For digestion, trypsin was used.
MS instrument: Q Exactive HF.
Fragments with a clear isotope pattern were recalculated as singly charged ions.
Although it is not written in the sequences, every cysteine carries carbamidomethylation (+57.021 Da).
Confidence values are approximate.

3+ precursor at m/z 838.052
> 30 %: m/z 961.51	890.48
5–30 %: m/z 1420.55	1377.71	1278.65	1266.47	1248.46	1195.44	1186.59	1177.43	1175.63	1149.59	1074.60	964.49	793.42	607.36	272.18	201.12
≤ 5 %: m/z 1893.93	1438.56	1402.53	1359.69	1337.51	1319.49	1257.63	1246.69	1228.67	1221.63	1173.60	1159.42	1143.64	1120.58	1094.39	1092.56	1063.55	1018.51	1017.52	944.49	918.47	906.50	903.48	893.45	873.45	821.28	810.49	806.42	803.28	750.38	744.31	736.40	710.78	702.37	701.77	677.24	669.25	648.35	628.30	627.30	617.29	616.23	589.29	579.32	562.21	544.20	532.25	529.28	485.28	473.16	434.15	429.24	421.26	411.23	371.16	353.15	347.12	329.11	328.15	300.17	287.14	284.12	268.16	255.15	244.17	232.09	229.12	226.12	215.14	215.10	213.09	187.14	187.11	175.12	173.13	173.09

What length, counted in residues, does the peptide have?
The peptide is 27 residues long.

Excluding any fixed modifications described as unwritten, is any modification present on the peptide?
Nope.

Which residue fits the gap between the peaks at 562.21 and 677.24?
The distance between the peaks is 115.03, which fits the residue mass of aspartate (D), 115.03.

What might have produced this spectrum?
1) SGSDSGADGSGTDTAATLAPGESVFVR (confident, 99%)

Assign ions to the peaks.
173.09: int TA, 175.12: y1, 187.11: int SV, 187.14: int TL-CO, 215.14: int TL, 226.12: int APG, 232.09: b3, 284.12: int PGE, 329.11: b4-H2O, 347.12: b4, 371.16: int PGES, 421.26: y3, 434.15: b5, 473.16: b6-H2O, 544.20: b7-H2O, 562.21: b7, 579.32: y11-H2O++, 607.36: y5, 677.24: b8, 736.40: y6, 793.42: y7, 803.28: b10-H2O, 873.45: y8-NH3, 890.48: y8, 918.47: y19++, 944.49: y9-NH3, 961.51: y9, 1074.60: y10, 1094.39: b13, 1177.43: b14-H2O, 1195.44: b14, 1228.67: y12-H2O, 1246.69: y12, 1248.46: b15-H2O, 1266.47: b15, 1319.49: b16-H2O, 1337.51: b16, 1420.55: b17-H2O, 1438.56: b17

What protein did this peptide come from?
mannose-6-phosphate isomerase (manA, A0ABY3Z648), residues 363 to 389.

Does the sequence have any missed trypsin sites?
Zero.

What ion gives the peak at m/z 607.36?
That peak, m/z 607.36, is y5: the last 5 residues (SVFVR), charge 1+.